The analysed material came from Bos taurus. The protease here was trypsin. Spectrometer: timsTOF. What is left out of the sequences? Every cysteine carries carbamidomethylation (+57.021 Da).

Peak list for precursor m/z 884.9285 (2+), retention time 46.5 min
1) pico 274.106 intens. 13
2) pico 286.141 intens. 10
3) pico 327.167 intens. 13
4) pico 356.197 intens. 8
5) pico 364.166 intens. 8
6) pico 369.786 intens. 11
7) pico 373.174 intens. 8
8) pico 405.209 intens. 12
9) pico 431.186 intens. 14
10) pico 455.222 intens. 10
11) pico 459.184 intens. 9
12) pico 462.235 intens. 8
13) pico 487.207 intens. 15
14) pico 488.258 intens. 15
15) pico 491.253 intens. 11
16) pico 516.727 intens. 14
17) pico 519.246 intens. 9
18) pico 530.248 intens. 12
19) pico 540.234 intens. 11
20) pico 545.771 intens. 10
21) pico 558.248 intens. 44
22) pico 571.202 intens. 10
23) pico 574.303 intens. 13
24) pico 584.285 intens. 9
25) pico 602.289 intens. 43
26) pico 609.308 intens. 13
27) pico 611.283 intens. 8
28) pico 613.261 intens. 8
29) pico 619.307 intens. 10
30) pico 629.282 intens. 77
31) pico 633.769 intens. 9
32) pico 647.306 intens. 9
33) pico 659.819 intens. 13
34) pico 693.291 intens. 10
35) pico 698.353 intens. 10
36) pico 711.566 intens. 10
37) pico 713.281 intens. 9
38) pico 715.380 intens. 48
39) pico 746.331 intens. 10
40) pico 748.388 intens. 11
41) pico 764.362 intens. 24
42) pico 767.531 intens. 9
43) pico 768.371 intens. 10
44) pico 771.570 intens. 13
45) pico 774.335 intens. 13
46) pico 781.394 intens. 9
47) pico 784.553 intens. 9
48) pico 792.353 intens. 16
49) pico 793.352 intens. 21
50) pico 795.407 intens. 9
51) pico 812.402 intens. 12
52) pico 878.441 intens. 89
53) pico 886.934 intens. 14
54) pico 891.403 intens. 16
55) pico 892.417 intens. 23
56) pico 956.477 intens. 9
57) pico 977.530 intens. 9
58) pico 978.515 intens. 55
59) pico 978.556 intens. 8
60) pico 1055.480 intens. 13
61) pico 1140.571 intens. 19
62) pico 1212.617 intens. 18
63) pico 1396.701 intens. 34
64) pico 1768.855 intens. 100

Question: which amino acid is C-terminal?
The residue is arginine (R).

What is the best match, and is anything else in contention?
SGEVGGAAYVYINQQGR (confidence 99%)

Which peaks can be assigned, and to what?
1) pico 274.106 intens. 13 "b3"
2) pico 286.141 intens. 10 "internal-GEV"
3) pico 327.167 intens. 13 "?"
4) pico 356.197 intens. 8 "?"
5) pico 364.166 intens. 8 "?"
6) pico 369.786 intens. 11 "?"
7) pico 373.174 intens. 8 "b4"
8) pico 405.209 intens. 12 "internal-AAYV"
9) pico 431.186 intens. 14 "?"
10) pico 455.222 intens. 10 "?"
11) pico 459.184 intens. 9 "?"
12) pico 462.235 intens. 8 "?"
13) pico 487.207 intens. 15 "b6"
14) pico 488.258 intens. 15 "y4"
15) pico 491.253 intens. 11 "?"
16) pico 516.727 intens. 14 "?"
17) pico 519.246 intens. 9 "?"
18) pico 530.248 intens. 12 "?"
19) pico 540.234 intens. 11 "b7-H2O"
20) pico 545.771 intens. 10 "?"
21) pico 558.248 intens. 44 "b7"
22) pico 571.202 intens. 10 "?"
23) pico 574.303 intens. 13 "?"
24) pico 584.285 intens. 9 "?"
25) pico 602.289 intens. 43 "y5"
26) pico 609.308 intens. 13 "?"
27) pico 611.283 intens. 8 "b8-H2O"
28) pico 613.261 intens. 8 "?"
29) pico 619.307 intens. 10 "?"
30) pico 629.282 intens. 77 "b8"
31) pico 633.769 intens. 9 "?"
32) pico 647.306 intens. 9 "?"
33) pico 659.819 intens. 13 "?"
34) pico 693.291 intens. 10 "?"
35) pico 698.353 intens. 10 "y6-NH3"
36) pico 711.566 intens. 10 "?"
37) pico 713.281 intens. 9 "?"
38) pico 715.380 intens. 48 "y6"
39) pico 746.331 intens. 10 "?"
40) pico 748.388 intens. 11 "y14^2+"
41) pico 764.362 intens. 24 "?"
42) pico 767.531 intens. 9 "?"
43) pico 768.371 intens. 10 "?"
44) pico 771.570 intens. 13 "?"
45) pico 774.335 intens. 13 "b9-H2O"
46) pico 781.394 intens. 9 "?"
47) pico 784.553 intens. 9 "?"
48) pico 792.353 intens. 16 "b9"
49) pico 793.352 intens. 21 "?"
50) pico 795.407 intens. 9 "?"
51) pico 812.402 intens. 12 "?"
52) pico 878.441 intens. 89 "y7"
53) pico 886.934 intens. 14 "?"
54) pico 891.403 intens. 16 "?"
55) pico 892.417 intens. 23 "?"
56) pico 956.477 intens. 9 "?"
57) pico 977.530 intens. 9 "y8"
58) pico 978.515 intens. 55 "?"
59) pico 978.556 intens. 8 "?"
60) pico 1055.480 intens. 13 "?"
61) pico 1140.571 intens. 19 "y9"
62) pico 1212.617 intens. 18 "?"
63) pico 1396.701 intens. 34 "y13"
64) pico 1768.855 intens. 100 "precursor"

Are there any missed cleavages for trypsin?
There are none.